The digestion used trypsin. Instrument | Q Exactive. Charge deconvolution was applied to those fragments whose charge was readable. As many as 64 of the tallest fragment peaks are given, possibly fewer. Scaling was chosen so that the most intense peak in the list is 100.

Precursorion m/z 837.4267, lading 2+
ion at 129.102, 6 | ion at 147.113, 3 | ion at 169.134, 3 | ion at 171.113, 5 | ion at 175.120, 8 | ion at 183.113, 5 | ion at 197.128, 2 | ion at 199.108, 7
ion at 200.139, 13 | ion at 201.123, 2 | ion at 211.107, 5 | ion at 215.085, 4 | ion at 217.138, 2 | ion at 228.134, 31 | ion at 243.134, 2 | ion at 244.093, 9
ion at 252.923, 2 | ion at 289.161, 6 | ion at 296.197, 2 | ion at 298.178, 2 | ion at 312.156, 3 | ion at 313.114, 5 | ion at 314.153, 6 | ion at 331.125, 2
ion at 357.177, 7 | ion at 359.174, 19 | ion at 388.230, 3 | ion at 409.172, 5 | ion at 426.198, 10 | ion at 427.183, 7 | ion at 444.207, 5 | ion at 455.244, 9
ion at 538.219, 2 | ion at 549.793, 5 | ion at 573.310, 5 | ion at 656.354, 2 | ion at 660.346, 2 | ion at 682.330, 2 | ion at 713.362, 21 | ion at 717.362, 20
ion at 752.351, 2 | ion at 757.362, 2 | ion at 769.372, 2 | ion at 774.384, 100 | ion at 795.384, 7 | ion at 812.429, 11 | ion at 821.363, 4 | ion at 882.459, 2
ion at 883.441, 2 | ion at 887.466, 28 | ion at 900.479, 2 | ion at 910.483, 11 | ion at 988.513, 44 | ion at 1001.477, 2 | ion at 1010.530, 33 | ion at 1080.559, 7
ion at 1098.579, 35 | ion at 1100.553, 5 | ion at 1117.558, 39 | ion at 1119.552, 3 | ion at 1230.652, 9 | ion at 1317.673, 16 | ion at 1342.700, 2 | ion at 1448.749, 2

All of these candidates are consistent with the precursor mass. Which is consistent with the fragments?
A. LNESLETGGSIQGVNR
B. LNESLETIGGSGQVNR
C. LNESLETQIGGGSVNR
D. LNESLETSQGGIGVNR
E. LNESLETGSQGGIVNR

B: LNESLETIGGSGQVNR.

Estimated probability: 0.99
Ion assignments:
774.38	y8
988.51	y10
1117.56	y11
228.13	b2
887.47	y9
717.36	y7
1317.67	y13
200.14	a2
426.20	b4-18
244.09	int. NE
1230.65	y12
175.12	y1
427.18	b4-17
357.18	b3
289.16	y2
313.11	int. NES-18
183.11	int. SL-18
444.21	b4
573.31	y5
171.11	int. IG
211.11	b2-17
388.23	y3
883.44	b8-17
769.37	b7-18
660.35	y6
201.12	int. SL
331.13	int. NES
243.13	int. LE
757.36	y8-17
882.46	b8-18